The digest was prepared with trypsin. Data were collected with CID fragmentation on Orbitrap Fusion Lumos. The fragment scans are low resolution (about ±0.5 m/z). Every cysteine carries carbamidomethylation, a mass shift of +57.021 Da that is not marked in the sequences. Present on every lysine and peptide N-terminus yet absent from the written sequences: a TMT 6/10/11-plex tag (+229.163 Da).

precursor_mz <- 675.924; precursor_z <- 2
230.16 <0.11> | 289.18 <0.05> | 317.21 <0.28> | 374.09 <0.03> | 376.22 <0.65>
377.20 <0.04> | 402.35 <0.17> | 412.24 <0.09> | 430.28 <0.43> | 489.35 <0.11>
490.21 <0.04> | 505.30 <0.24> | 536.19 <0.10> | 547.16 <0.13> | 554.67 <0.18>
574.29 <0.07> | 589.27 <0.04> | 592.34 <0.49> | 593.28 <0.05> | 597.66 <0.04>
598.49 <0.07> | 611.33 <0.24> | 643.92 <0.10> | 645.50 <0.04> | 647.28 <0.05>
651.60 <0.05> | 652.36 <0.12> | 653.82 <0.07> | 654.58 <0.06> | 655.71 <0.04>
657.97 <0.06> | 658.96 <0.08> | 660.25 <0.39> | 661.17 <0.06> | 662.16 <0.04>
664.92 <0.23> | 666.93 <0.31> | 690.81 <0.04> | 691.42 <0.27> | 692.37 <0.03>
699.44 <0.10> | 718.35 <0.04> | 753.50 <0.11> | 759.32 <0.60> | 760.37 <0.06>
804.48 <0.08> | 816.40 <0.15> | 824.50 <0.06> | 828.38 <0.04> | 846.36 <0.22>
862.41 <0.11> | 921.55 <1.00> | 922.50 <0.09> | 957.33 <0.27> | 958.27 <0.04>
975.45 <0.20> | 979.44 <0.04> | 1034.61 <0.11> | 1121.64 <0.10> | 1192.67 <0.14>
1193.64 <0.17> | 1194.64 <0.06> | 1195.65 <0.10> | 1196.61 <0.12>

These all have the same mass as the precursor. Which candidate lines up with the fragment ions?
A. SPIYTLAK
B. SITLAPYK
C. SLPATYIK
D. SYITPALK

The answer is C.

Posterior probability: 99%
Peak assignments:
- 921.55: y6
- 376.22: y1
- 430.28: b2
- 666.93: parent-H2O++
- 317.21: b1
- 975.45: b7
- 402.35: a2
- 652.36: y3
- 1034.61: y7
- 489.35: y2
- 753.50: y4
- 862.41: b6
- 699.44: b5
- 412.24: b2-H2O
- 922.50: y6 isotope
- 598.49: b4
- 824.50: y5
- 289.18: a1
- 490.21: y2 isotope